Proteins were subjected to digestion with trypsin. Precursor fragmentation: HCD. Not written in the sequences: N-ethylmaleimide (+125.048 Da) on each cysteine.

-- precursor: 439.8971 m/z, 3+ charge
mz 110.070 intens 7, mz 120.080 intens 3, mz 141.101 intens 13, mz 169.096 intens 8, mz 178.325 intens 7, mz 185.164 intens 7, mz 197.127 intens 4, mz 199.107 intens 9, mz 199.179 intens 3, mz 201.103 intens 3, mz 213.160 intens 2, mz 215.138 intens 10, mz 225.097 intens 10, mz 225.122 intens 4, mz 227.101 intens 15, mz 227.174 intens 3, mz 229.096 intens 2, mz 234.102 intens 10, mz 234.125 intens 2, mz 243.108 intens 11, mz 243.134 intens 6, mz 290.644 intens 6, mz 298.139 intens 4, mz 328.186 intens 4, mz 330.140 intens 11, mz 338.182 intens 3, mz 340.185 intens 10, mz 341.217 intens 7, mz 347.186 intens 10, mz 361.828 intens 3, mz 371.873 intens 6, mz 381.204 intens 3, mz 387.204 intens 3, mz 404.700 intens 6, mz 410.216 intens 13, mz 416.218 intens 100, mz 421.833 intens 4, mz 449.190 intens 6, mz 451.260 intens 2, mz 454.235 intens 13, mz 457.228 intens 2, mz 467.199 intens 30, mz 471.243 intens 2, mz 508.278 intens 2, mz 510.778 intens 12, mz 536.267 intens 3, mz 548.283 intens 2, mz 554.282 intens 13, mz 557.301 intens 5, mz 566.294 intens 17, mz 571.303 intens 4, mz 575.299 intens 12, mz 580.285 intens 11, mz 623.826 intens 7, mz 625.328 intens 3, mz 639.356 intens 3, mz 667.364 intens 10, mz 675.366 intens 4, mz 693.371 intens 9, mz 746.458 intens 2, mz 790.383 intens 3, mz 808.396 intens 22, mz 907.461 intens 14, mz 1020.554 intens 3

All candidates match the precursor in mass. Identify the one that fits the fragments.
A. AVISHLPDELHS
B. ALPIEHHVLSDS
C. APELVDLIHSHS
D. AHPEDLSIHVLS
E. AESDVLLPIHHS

C
Matches among the b and y ions: 3 for A, 1 for B, 19 for C, 2 for D and 2 for E.

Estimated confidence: very strong, 99%
Fragment matches: 416.218 [y11+++] | 467.199 [y4] | 808.396 [y7] | 566.294 [y10-H2O++] | 227.101 [internal PE] | 907.461 [y8] | 454.235 [y8++] | 141.101 [a2] | 554.282 [internal PELVD] | 510.778 [y9++] | 575.299 [y10++] | 330.140 [y3] | 580.285 [y5] | 243.108 [y2] | 234.102 [y4++] | 215.138 [internal EL-CO] | 347.186 [y6++] | 225.097 [y2-H2O] | 340.185 [internal PEL] | 667.364 [internal PELVDL] | 199.107 [internal PE-CO] | 693.371 [y6] | 169.096 [b2] | 623.826 [y11++] | 185.164 [internal LV-CO] | 110.070 [imm(H)] | 243.134 [internal EL] | 290.644 [y5++] | 449.190 [y4-H2O] | 404.700 [y7++] | 328.186 [internal LVD] | 298.139 [b3] | 675.366 [y6-H2O] | 225.122 [internal EL-H2O] | 338.182 [y6-H2O++] | 625.328 [b6] | 199.179 [internal LI-CO] | 1020.554 [y9] | 227.174 [internal LI] | 790.383 [y7-H2O] | 213.160 [internal LV] | 457.228 [internal ELVD]